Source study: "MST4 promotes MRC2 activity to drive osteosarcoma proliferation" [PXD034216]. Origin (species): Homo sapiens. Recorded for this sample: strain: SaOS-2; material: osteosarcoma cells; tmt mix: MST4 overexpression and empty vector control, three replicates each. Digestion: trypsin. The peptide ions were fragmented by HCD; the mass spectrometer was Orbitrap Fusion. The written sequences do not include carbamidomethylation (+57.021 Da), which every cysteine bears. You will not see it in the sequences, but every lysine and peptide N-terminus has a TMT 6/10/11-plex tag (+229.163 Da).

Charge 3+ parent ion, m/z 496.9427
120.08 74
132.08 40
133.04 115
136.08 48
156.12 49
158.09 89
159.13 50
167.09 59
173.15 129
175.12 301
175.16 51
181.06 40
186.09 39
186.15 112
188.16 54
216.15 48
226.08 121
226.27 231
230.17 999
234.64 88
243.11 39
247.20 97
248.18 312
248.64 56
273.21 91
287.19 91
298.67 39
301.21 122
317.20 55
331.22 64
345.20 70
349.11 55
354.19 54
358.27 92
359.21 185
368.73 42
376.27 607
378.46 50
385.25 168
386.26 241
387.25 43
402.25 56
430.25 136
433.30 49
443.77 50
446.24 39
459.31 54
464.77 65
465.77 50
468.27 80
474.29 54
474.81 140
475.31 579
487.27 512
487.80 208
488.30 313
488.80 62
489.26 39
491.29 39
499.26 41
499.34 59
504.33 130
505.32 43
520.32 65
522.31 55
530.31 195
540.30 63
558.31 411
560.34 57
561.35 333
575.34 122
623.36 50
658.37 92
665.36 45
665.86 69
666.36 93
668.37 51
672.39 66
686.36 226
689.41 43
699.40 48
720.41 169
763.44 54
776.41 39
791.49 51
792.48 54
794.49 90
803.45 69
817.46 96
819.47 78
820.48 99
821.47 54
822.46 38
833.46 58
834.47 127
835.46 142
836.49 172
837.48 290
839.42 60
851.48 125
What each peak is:
376.27,y1 +K
504.33,y2 +Q
561.35,y3 +G
689.41,y4 +Q
803.45,y5 +N
301.21,b1 +A
430.25,b2 +E
487.27,b3 +G
558.31,b4 +A
686.36,b5 +Q
358.27,y1-18
672.39,y4-17
540.30,b4-18
273.21,a1
402.25,a2
530.31,a4
658.37,a5
230.17,whole tag
Proposed sequence: AEGAQNQGQK - confident, 99%
Mods: only the fixed ones
Error: -2.4 ppm
Matched intensity: 35%
Cleavages seen: 9 of 9
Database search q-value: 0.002
Precursor neutral mass: 1487.806 Da
Order not fixed by the main ion series: none